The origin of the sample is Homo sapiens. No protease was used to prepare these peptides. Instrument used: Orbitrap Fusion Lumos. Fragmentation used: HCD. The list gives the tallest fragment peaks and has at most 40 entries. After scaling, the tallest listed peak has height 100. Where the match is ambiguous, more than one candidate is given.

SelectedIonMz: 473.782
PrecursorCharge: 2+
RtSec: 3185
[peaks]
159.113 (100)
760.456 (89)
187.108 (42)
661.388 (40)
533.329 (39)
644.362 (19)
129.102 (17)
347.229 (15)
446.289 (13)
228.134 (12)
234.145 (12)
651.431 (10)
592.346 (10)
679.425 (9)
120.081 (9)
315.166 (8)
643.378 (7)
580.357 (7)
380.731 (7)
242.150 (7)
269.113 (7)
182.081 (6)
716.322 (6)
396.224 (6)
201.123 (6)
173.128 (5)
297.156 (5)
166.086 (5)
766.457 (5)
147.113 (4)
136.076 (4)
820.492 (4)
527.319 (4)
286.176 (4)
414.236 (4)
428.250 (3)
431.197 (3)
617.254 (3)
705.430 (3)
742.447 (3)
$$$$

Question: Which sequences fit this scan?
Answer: SVVQSVLSK, 0.99

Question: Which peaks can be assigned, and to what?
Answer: a2 = 159.113 | y7 = 760.456 | b2 = 187.108 | y6 = 661.388 | y5 = 533.329 | y6-NH3 = 644.362 | y1-H2O = 129.102 | y3 = 347.229 | internal-VQ = 228.134 | y2 = 234.145 | internal-VQS = 315.166 | y6-H2O = 643.378 | y7^2 = 380.731 | b4-H2O = 396.224 | internal-LS = 201.123 | internal-LS-CO = 173.128 | internal-VQS-H2O = 297.156 | y1 = 147.113 | b3 = 286.176 | b4 = 414.236 | internal-QSVL = 428.250 | y7-H2O = 742.447

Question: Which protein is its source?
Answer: Zinc finger protein 618 (ZNF618, Q5T7W0), residues 642 to 650.